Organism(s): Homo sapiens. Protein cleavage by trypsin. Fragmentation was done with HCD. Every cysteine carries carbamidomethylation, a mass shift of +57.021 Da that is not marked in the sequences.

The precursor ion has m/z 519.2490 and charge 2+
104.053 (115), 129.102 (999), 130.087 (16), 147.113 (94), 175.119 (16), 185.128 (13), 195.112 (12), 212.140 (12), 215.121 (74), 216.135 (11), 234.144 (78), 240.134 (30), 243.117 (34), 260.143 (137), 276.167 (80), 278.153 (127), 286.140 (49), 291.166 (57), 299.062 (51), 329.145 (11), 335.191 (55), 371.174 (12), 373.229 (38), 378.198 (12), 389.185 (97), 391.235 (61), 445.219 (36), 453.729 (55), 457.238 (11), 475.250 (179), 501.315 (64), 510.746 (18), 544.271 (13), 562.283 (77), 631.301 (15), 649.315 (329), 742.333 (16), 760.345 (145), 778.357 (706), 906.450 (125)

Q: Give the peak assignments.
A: immonium M = 104.053 | y1-H2O = 129.102 | y1-NH3 = 130.087 | y1 = 147.113 | y2-H2O = 216.135 | y2 = 234.144 | b2-NH3 = 243.117 | b2 = 260.143 | y3 = 291.166 | int SPSG = 329.145 | b3-H2O = 371.174 | y4 = 378.198 | b3 = 389.185 | y9-NH3++ = 445.219 | y9++ = 453.729 | y5-H2O = 457.238 | y5 = 475.250 | y6-H2O = 544.271 | y6 = 562.283 | y7-H2O = 631.301 | y7 = 649.315 | y8-H2O = 760.345 | y8 = 778.357 | y9 = 906.450

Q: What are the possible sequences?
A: MKESSPSGSK [0.99]